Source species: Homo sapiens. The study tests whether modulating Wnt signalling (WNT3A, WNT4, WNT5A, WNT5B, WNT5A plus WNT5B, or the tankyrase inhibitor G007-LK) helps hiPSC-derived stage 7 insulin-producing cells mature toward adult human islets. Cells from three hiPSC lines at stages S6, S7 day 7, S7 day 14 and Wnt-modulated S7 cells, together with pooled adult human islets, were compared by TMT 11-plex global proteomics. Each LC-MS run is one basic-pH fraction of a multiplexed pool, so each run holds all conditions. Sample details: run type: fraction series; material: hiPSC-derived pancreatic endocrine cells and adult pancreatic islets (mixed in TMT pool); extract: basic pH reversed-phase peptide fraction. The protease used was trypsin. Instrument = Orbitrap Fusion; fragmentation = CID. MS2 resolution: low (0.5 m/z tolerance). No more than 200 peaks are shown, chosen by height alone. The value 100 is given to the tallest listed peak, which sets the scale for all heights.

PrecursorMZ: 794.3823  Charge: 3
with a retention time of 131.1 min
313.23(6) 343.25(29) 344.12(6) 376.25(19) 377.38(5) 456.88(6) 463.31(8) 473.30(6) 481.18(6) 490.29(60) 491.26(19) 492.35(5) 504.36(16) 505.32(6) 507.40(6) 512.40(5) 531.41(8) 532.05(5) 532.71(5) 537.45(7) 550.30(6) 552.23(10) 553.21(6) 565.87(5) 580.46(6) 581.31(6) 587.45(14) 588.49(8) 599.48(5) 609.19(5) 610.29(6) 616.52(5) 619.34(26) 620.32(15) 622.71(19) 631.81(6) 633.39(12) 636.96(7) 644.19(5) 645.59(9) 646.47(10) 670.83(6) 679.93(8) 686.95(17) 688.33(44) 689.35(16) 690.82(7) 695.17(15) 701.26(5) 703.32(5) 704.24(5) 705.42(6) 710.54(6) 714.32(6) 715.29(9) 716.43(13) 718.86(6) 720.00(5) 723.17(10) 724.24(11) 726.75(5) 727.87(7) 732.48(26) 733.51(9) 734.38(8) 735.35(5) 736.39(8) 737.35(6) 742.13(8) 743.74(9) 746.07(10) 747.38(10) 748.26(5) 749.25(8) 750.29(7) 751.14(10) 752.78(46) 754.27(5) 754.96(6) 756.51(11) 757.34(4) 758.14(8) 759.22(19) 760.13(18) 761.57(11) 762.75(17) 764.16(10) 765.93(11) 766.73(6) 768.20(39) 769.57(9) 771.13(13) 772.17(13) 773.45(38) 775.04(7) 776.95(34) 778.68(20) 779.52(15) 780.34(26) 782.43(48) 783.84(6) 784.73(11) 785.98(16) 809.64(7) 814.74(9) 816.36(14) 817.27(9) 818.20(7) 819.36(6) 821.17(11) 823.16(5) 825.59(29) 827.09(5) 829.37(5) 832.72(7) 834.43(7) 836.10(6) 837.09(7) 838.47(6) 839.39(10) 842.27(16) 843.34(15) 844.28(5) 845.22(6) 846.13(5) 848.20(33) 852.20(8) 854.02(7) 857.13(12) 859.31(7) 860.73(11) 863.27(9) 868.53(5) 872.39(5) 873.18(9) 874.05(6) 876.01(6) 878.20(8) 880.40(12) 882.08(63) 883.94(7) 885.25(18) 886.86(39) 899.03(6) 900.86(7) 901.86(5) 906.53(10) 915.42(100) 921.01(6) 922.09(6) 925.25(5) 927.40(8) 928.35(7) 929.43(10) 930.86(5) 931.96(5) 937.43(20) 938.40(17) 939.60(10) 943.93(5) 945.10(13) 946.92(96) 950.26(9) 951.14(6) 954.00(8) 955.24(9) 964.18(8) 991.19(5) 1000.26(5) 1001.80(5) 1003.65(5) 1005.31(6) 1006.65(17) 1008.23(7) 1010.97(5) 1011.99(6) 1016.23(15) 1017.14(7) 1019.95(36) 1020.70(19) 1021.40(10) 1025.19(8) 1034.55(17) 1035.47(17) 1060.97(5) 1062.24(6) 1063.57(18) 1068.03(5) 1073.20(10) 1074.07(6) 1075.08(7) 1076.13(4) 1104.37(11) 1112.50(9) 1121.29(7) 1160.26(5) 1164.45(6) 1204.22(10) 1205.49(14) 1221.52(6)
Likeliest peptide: (tmt)-VEETPC(cam)AGSTDC(cam)ILEFPAR
Certainty: 0.90
Monoisotopic mass: 2380.1242 Da; Precursor error: +0.4 ppm; Share of listed intensity explained: 19%; Bond coverage: 6 of 18; From protein: Extracellular tyrosine-protein kinase PKDCC (PKDCC, Q504Y2); Residues: 301-319; Taxon: Homo sapiens; Precursor neutral mass: 2380.125 Da
Matched peaks: 343.25: y3+, 490.29: y4+, 491.26: y4+ isotope, 619.34: y5+, 688.33: b4+, 689.35: b4+ isotope, 732.48: y6+, 733.51: y6+ isotope, 825.59: b13++, 882.08: b14++, 946.92: b15++, 1019.95: b16++, 1221.52: y10+